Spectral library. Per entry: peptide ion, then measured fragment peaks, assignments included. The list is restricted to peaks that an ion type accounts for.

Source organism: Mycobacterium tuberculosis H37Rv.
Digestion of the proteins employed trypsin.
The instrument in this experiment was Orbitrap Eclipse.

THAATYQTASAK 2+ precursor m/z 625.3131
110.071   7 (immonium H)
129.102   6 (y1-H2O+)
130.086   5 (y1-NH3+)
147.113   6 (y1+)
209.103   9 (int HA)
211.119   6 (a2+)
218.151   4 (y2+)
221.104   5 (b2-H2O+)
239.114   94 (b2+)
305.182   9 (y3+)
310.152   38 (b3+)
376.220   8 (y4+)
381.189   6 (b4+)
464.223   4 (b5-H2O+)
477.268   9 (y5+)
565.791   4 (y11-H2O++)
574.789   32 (y11++)
605.327   5 (y6+)
616.304   12 (p-H2O++)
768.391   11 (y7+)
773.361   5 (b7+)
869.439   20 (y8+)
940.473   47 (y9+)
993.493   5 (y10-H2O+)
1011.510   100 (y10+)
Reliability: 0.99

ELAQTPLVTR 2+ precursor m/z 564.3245
175.119   55 (y1+)
215.139   55 (a2+)
585.374   100 (y5+)
686.419   47 (y6+)
814.477   26 (y7+)
885.517   53 (y8+)
Reliability: 0.99